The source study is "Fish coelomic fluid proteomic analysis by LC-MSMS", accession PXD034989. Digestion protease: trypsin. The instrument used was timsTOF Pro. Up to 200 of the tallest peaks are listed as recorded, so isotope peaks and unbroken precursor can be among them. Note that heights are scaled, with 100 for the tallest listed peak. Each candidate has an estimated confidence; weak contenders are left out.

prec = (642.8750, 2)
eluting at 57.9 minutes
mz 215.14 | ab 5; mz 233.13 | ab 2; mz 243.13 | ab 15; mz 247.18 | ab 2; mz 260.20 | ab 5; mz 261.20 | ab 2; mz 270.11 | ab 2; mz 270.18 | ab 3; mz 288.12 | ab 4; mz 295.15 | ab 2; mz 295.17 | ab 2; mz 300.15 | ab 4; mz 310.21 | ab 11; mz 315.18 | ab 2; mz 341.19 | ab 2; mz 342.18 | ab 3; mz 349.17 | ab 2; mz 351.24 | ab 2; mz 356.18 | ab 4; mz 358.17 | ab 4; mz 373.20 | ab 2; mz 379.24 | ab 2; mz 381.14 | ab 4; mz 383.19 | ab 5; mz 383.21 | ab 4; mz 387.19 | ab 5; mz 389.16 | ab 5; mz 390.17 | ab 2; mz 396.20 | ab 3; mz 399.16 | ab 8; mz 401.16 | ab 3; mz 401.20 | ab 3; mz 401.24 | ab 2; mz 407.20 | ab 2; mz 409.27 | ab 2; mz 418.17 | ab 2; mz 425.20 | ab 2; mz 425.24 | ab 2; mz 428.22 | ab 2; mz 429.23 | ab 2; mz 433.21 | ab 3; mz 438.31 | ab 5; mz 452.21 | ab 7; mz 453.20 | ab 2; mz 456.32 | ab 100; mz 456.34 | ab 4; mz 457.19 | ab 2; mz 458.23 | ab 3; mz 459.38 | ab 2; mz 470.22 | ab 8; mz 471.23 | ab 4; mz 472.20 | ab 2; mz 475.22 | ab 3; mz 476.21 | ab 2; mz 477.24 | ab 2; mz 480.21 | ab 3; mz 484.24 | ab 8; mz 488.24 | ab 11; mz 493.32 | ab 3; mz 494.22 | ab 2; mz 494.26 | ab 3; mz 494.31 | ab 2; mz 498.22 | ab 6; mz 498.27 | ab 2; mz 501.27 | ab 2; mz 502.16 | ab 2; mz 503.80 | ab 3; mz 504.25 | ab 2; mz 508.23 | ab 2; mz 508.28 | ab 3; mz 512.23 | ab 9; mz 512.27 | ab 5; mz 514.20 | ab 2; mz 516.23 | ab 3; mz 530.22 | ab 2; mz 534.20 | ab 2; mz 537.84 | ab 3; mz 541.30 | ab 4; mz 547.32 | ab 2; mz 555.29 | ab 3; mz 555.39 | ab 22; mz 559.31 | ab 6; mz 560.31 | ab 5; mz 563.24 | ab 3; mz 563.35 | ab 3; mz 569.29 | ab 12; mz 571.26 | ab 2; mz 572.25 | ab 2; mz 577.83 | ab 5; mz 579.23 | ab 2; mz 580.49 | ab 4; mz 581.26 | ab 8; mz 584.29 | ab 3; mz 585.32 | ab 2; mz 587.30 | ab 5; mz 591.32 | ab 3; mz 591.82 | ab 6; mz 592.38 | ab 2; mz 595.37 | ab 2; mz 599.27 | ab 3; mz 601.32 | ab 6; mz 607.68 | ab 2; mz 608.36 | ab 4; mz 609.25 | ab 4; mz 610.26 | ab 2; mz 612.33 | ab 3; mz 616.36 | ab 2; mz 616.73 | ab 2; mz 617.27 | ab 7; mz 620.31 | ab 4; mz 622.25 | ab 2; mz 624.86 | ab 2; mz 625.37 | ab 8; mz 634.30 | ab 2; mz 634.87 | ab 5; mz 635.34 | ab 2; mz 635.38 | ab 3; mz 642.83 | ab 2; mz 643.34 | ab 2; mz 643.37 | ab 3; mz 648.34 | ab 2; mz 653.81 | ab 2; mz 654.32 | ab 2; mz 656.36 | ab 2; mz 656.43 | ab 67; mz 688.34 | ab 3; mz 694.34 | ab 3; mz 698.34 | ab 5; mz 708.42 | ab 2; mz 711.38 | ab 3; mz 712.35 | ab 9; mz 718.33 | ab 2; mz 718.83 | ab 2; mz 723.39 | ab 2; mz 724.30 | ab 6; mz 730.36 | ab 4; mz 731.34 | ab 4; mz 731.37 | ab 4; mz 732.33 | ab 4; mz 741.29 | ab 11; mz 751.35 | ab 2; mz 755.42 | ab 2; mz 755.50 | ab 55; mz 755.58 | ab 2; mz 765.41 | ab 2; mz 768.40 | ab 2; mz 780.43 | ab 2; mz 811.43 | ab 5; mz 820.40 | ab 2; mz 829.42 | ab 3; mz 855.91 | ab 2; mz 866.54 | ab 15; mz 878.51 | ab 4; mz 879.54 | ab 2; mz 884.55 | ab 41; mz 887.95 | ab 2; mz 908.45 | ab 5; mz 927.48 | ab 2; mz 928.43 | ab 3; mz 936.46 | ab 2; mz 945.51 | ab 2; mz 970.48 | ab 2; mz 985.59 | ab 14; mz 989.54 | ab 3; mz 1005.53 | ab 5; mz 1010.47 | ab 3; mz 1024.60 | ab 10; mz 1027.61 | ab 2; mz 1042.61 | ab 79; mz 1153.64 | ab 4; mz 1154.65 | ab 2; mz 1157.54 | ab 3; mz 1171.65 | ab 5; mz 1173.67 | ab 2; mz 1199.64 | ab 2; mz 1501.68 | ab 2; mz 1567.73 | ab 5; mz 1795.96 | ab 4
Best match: LEGTEVTVPVIK
Reliability: confident
PTMs: none; Formula: C58H101N13O19; Precursor neutral mass: 1283.735 Da; Residues whose order the peaks leave open: P9-V10, I11-K12
Matched peaks: 260.20 [y2], 456.32 [y4], 555.39 [y5], 656.43 [y6], 755.50 [y7], 884.55 [y8], 985.59 [y9], 1042.61 [y10], 1171.65 [y11], 243.13 [b2], 300.15 [b3], 401.20 [b4], 730.36 [b7], 829.42 [b8], 438.31 [y4-H2O], 866.54 [y8-H2O], 1024.60 [y10-H2O], 1153.64 [y11-H2O], 577.83 [y11-NH3^2+], 383.19 [b4-H2O], 512.23 [b5-H2O], 712.35 [b7-H2O], 811.43 [b8-H2O], 215.14 [a2], 270.11 [int EGT-H2O], 288.12 [int EGT], 310.21 [int PVI], 429.23 [int EVTV], 261.20 [y2 13C], 1154.65 [y11-H2O 13C]